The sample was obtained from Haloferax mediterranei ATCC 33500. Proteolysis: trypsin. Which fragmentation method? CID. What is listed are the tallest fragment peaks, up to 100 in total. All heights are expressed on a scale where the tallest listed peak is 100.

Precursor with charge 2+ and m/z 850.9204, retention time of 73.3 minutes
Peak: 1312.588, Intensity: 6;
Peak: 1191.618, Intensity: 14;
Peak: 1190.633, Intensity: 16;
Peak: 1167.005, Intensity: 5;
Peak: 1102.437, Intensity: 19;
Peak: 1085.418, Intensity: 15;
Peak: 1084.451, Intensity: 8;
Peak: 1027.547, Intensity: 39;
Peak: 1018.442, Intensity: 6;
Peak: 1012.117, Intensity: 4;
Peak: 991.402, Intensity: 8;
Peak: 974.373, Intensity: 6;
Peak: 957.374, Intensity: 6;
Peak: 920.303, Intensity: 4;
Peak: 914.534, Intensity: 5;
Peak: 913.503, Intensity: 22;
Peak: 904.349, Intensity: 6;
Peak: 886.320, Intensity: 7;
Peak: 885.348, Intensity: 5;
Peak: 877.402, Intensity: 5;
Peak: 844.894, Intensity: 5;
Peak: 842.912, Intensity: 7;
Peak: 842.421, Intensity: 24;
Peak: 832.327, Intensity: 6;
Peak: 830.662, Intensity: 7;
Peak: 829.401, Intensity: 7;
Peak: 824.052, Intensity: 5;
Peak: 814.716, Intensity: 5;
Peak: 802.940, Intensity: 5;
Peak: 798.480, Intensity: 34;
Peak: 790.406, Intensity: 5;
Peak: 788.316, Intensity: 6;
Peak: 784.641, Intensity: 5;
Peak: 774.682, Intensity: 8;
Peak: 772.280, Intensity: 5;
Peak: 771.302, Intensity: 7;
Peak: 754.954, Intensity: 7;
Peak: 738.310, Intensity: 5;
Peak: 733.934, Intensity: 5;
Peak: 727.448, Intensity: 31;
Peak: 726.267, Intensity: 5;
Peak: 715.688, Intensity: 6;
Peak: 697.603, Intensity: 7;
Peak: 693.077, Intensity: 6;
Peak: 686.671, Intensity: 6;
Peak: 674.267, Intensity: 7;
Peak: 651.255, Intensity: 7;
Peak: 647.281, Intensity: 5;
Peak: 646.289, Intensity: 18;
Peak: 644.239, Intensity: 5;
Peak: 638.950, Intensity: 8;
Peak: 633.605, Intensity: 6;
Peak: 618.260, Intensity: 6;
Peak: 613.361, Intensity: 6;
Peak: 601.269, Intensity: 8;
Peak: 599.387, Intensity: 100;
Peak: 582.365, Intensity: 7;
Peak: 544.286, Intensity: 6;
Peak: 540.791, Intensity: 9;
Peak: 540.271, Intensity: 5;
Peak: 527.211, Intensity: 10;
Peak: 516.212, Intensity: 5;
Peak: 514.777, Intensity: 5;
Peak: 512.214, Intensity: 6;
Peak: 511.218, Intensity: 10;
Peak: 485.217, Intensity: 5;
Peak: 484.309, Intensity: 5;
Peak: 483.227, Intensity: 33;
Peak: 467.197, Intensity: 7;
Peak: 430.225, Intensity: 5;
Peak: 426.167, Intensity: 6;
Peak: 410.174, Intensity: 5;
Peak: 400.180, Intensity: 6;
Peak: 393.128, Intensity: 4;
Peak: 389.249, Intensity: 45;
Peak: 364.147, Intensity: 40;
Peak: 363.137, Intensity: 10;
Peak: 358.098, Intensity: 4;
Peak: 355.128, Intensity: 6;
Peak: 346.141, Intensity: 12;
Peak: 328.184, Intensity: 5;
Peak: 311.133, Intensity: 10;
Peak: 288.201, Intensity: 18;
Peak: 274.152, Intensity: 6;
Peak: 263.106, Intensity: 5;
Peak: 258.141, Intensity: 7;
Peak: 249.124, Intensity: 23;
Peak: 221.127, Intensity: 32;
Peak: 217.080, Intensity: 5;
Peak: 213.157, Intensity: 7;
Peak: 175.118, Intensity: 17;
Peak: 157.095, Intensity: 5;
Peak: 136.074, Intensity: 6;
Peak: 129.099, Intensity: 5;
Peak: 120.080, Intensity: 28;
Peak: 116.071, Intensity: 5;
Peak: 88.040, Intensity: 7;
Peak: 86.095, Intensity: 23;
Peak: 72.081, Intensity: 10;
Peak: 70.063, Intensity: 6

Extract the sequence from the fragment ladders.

A neutral mass of 1699.826 Da follows from the precursor at m/z 850.9204 with charge 2+.

y ladder, read from the C-terminal end, beginning with water plus a proton (19.018):
y1 175.118: +156.100 = R
y2 288.201: +113.083 = L/I
y3 389.249: +101.048 = T
y5 599.387: +210.138 = possibly L/I + P
y6 727.448: +128.061 = Q
y7 798.480: +71.032 = A
y8 913.503: +115.023 = D
y9 1027.547: +114.044 = N
Delta (MH+ - last y): 673.29 = an unread stretch

b ladder (N-terminus first), start = proton (1.007):
b2 249.124: +248.117 = possibly F + T
b3 364.147: +115.023 = D
b4 511.218: +147.071 = F
b6 788.316: +277.098 = possibly N + Y
b8 974.373: +186.057 = possibly A + D, or E + G
b9 1102.437: +128.064 = Q
b11 1312.588: +210.151 = possibly L/I + P
Remaining mass between the last b ion and MH+ - H2O: 370.23 = an unread stretch

Between the cleavages of b 511.218 and y 1027.547, by the precursor mass: 163.08 = Y

Reading, N- to C-terminus: [248.117]DFYNDAQ[210.151]TLR (unresolved stretches are given as masses). Mass does not tell L from I, so L stands for either.

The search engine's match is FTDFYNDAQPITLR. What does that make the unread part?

The gap of 248.117 is FT, calculated 248.116.
The gap of 210.151 is PI, calculated 210.137.
The whole peptide comes to 1699.821 Da, against 1699.826 measured.

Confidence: 99%
Peak labels: 70.063 -> P immonium; 86.095 -> L/I immonium; 88.040 -> D immonium; 120.080 -> F immonium; 136.074 -> Y immonium; 175.118 -> y(1); 217.080 -> int. TD; 221.127 -> a(2); 249.124 -> b(2); 288.201 -> y(2); 346.141 -> b(3)-H2O; 364.147 -> b(3); 389.249 -> y(3); 426.167 -> int. DFY; 511.218 -> b(4); 527.211 -> int. TDFY; 582.365 -> y(5)-NH3; 599.387 -> y(5); 727.448 -> y(6); 771.302 -> b(6)-NH3; 788.316 -> b(6); 798.480 -> y(7); 842.421 -> precursor-NH3++; 885.348 -> b(7)-H2O; 886.320 -> b(7)-NH3; 913.503 -> y(8); 957.374 -> b(8)-NH3; 974.373 -> b(8); 1027.547 -> y(9); 1084.451 -> b(9)-H2O; 1085.418 -> b(9)-NH3; 1102.437 -> b(9); 1190.633 -> y(10); 1312.588 -> b(11)